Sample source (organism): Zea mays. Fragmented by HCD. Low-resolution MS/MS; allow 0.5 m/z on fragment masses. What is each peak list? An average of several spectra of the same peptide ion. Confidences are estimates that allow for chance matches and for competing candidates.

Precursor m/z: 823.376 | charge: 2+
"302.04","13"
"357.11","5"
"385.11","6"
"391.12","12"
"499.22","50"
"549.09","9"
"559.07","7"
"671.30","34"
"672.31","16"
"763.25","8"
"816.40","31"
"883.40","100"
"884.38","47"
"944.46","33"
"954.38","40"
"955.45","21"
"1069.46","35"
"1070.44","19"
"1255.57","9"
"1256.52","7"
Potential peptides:
1. TSSDWDAPDATPGIGR, 0.90
Modified residues: none; Residues whose order the peaks leave open: T1-D4, P8-D9, A10-T11, P12-R16
Interpreted peaks:
"302.04","13" <n/a>
"357.11","5" <n/a>
"385.11","6" <n/a>
"391.12","12" <b4>
"499.22","50" <y5>
"549.09","9" <a5>
"559.07","7" <b5-H2O>
"671.30","34" <y7>
"672.31","16" <y7 iso1>
"763.25","8" <b7>
"816.40","31" <n/a>
"883.40","100" <y9>
"884.38","47" <y9 iso1>
"944.46","33" <n/a>
"954.38","40" <y10>
"955.45","21" <y10 iso1>
"1069.46","35" <y11>
"1070.44","19" <y11 iso1>
"1255.57","9" <y12>
"1256.52","7" <y12 iso1>